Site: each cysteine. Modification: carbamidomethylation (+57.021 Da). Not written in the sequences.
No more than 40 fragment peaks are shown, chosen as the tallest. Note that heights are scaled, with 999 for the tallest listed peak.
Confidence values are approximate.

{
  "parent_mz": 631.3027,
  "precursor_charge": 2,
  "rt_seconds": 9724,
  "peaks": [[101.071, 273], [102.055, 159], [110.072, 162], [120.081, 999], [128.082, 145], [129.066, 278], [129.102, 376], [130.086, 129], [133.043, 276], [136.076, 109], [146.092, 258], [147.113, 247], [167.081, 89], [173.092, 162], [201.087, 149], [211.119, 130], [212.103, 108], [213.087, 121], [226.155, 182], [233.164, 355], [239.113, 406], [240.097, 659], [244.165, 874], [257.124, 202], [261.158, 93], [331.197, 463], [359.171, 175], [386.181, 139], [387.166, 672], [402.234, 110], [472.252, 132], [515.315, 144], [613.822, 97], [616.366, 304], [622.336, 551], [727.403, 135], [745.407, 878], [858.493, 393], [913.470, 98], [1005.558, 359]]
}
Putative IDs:
1) [Gln->pyro-Glu]-QM[Oxidation]ESEIEGIVK | 0.55
Measured neutral mass: 1260.591 Da
Matched peaks: {"imm(Q)": 101.071, "imm(E)": 102.055, "y1-18": 129.102, "y1-17": 130.086, "y1": 147.113}

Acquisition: The sample was prepared from Trichoplax sp. H2. Recorded for this sample: material: whole animals. The protease used was trypsin. Run on Q Exactive, fragmented with HCD.